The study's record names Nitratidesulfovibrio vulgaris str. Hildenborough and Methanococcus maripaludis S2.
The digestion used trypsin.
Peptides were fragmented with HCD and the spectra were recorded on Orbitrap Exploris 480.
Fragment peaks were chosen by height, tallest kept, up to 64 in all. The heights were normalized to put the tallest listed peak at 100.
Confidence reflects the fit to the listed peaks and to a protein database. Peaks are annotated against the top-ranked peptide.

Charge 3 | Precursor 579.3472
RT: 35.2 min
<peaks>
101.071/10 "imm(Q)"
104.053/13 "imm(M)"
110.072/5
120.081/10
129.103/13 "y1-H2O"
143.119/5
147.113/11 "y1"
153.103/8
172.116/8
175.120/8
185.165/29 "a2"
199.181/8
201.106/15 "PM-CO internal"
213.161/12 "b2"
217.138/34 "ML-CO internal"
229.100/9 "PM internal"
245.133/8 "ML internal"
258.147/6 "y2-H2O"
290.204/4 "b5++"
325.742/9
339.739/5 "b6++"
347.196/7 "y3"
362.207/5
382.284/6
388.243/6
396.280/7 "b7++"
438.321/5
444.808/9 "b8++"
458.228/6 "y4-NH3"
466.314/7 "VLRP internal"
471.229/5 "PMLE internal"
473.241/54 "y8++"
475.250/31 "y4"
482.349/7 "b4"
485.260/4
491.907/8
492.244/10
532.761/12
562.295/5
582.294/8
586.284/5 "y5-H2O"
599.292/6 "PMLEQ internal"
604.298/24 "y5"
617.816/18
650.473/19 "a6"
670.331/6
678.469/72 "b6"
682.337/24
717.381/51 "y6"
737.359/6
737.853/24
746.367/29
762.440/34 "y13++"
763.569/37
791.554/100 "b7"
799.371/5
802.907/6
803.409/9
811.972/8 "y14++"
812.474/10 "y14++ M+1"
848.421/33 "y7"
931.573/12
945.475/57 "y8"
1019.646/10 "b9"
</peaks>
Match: LVLRPVLPMLEQAEK, firm, 99%
PTMs: none
Elemental formula: C79H138N20O21S
Precursor mass error: +7.6 ppm
Protein match: Ribonuclease R (rnr, Q728Y5)
Protein positions: 395-409
Protein's organism: Nitratidesulfovibrio vulgaris
Order not fixed by the main ion series: L3-R4, A13-E14